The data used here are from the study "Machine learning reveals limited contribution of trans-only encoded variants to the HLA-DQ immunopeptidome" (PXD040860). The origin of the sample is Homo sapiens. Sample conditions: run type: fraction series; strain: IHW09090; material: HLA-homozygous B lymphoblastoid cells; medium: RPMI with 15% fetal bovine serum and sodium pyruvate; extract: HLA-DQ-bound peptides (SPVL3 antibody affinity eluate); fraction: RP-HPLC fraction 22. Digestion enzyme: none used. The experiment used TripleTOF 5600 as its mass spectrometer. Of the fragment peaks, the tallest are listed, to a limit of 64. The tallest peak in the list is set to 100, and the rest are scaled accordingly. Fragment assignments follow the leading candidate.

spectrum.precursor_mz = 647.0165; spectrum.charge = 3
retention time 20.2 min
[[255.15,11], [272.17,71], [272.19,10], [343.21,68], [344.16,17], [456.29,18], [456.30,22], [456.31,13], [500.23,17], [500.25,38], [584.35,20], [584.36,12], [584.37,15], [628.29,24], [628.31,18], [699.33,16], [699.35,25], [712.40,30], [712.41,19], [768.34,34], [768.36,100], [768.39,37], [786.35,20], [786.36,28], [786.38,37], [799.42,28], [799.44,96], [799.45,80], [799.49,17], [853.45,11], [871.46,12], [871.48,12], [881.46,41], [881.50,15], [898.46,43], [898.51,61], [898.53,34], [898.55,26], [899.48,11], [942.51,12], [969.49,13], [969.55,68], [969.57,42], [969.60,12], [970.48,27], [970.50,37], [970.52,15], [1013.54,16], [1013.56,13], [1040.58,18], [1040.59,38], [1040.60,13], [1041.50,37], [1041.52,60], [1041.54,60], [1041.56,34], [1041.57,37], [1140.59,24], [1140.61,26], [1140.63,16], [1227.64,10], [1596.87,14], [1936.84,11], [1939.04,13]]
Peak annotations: 272.17 = y_2 +PR, 343.21 = y_3 +A, 456.30 = y_4 +L, 584.35 = y_5 +Q, 712.41 = y_6 +Q, 799.44 = y_7 +S, 898.51 = y_8 +V, 969.55 = y_9 +A, 1040.58 = y_10 +A, 500.25 = b_4, 628.31 = b_5 +Q, 699.35 = b_6 +A, 786.38 = b_7 +S, 970.50 = b_9 +LA, 1041.54 = b_10 +A, 1140.59 = b_11 +V, 1227.64 = b_12 +S, 255.15 = y_2-NH3, 768.36 = b_7-H2O, 881.46 = b_8-H2O, 942.51 = a_9, 1013.54 = a_10, 1939.04 = precursor, 344.16 = internal SQQ
Match: RDLDQASLAAVSQQLAPR (0.99)
Theoretical neutral mass: 1938.0283 Da
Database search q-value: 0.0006
Species: Homo sapiens
Observed mass: 1938.028 Da
Order not fixed by the main ion series: R1-D4, P17-R18